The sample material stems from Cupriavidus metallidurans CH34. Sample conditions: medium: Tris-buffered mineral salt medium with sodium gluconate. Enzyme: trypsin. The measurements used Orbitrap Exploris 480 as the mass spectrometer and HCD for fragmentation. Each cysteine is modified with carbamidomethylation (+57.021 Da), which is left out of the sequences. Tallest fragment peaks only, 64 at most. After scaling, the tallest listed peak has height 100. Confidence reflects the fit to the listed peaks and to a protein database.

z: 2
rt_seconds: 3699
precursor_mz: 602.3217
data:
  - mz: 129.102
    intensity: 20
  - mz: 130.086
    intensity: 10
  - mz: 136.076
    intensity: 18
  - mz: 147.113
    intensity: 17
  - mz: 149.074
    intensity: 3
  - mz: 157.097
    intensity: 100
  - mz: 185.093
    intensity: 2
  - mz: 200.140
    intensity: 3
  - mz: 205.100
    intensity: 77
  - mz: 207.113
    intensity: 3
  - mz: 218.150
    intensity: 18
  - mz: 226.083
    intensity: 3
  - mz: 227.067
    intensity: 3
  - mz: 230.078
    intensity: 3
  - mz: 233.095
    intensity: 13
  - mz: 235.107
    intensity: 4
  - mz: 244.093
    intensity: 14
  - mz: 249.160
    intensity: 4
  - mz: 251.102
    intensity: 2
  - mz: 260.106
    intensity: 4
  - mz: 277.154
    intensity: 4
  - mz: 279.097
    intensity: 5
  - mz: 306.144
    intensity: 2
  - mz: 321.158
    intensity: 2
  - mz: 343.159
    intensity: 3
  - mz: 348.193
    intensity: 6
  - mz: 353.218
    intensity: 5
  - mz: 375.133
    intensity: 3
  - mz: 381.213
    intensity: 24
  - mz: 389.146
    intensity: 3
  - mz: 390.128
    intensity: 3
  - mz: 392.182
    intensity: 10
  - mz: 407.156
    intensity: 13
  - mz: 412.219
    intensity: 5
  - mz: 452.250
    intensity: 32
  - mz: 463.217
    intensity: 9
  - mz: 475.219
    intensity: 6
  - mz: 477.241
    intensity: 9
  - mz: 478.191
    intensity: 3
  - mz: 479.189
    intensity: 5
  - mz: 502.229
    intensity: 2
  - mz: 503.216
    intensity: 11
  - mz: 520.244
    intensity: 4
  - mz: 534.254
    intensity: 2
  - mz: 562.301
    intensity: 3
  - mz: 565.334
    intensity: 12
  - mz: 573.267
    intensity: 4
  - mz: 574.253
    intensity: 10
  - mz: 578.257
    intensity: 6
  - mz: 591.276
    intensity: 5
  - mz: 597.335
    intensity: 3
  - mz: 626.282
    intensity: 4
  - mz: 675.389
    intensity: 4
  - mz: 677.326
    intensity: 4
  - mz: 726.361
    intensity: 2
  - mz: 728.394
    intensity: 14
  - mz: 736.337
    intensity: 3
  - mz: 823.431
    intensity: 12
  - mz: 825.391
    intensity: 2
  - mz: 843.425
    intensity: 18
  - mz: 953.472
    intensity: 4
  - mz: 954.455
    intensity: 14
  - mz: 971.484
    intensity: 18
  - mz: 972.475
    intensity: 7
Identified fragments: 147.11 is y1; 597.34 is y5; 823.43 is y7; 412.22 is y7++; 381.21 is b4; 129.10 is y1-H2O; 130.09 is y1-NH3; 207.11 is b2-H2O; 726.36 is b7-H2O; 353.22 is a4
Sequence: [Gln->pyro-Glu]-QLGVPEHDVVK
Posterior probability: 0.90
Next best: none
Modifications: cyclisation to pyroglutamate on the N-terminus
Theoretical neutral mass: 1202.6295 Da
Precursor mass error: -0.6 ppm
Intensity explained: 16%
Protein: Cys-tRNA(Pro)/Cys-tRNA(Cys) deacylase (Rmet_0518, Q1LR22)
Location: 42-52
Species: Cupriavidus metallidurans
Probably mixed in: TMQDYIAYAK (2+), giving 218.15 is y2; 233.10 is b2; 452.25 is y4; 565.33 is y5; 728.39 is y6; 843.43 is y7; 971.48 is y8